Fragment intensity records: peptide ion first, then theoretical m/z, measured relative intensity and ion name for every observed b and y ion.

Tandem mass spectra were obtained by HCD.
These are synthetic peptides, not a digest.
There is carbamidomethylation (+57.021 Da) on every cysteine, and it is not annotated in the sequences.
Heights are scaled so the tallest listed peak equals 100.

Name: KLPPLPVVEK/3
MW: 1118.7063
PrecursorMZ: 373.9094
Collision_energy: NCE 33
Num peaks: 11
147.113 64 y1
242.186 28 b2
276.155 53 y2
286.176 44 y5^2
339.239 95 b3
375.224 88 y3
436.292 42 b4
474.292 43 y4
549.376 23 b5
571.345 100 y5
684.429 2 y6

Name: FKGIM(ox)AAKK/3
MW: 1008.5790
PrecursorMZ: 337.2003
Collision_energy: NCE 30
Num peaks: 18
147.113 71 y1
173.626 5 y3^2
209.145 8 y4^2
275.208 47 y2
276.171 26 b2
282.662 29 y5^2
297.159 5 b5^2
333.192 13 b3
339.204 11 y6^2
346.245 51 y3
367.715 48 y7^2
417.282 100 y4
431.763 49 y8^2
446.276 21 b4
564.317 80 y5
664.349 2 b6
677.401 5 y6
734.423 21 y7

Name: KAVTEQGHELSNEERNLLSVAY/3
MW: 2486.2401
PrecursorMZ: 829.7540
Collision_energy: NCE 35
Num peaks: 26
182.081 100 y1
200.139 10 b2
253.118 62 y2
299.208 13 b3
400.255 5 b4
426.222 15 b8^2
490.743 29 b9^2
529.298 10 b5
547.285 9 b10^2
590.801 5 b11^2
657.357 5 b6
712.344 5 b13^2
714.378 7 b7
851.437 8 b8
854.916 9 b15^2
911.938 26 b16^2
968.480 28 b17^2
980.480 8 b9
1025.022 18 b18^2
1064.573 3 y9
1068.538 31 b19^2
1093.564 4 b10
1118.072 7 b20^2
1153.590 5 b21^2
1193.616 3 y10
1394.691 3 y12